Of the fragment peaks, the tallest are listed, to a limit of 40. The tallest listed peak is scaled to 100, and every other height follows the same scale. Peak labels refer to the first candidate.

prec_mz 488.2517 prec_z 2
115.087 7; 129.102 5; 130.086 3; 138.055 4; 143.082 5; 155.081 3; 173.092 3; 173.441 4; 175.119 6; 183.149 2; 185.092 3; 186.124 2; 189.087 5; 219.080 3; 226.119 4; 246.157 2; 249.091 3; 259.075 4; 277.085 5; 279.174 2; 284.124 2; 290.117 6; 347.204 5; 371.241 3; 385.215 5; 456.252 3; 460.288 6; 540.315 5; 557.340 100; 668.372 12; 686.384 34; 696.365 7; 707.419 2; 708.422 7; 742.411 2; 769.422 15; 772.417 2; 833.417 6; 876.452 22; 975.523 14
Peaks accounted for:
y1 +R	175.119
y2 +A	246.157
y3 +T	347.204
y4 +L	460.288
y5 +P	557.340
y5 2+	279.174
y6 +E	686.384
y7 +M(+15.99)	833.417
b2 +AA	143.082
b3 +M(+15.99)	290.117
y5-NH3	540.315
y6-H2O	668.372
y7-CH4SO	769.422
b3-CH4SO	226.119
a2	115.087
precursor-CH4SO 2+	456.252
TA-H2O internal	155.081
TA internal	173.092
AM(+15.99) internal	219.080
M(+15.99)E-CO internal	249.091
M(+15.99)E-H2O internal	259.075
M(+15.99)E internal	277.085
Match: AAM(+15.99)EPLTAR
Match confidence: 99%
Mods: oxidation on M3 | Monoisotopic mass: 974.4855 Da | Mass error: +3.4 ppm | Matched intensity: 72% | Backbone bonds with an ion: 7 of 8 | Measured neutral mass: 974.489 Da

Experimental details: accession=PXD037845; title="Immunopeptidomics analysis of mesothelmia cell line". In terms of species, the sample is from Homo sapiens. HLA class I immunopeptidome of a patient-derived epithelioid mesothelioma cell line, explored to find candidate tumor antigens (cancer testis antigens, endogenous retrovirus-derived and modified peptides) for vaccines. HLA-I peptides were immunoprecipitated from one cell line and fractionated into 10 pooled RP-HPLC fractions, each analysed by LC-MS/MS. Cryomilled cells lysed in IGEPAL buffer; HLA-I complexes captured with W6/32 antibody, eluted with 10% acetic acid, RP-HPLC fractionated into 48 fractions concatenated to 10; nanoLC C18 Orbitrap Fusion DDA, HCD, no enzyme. No protease was added before measurement. The mass spectrometer used for acquisition was Orbitrap Fusion.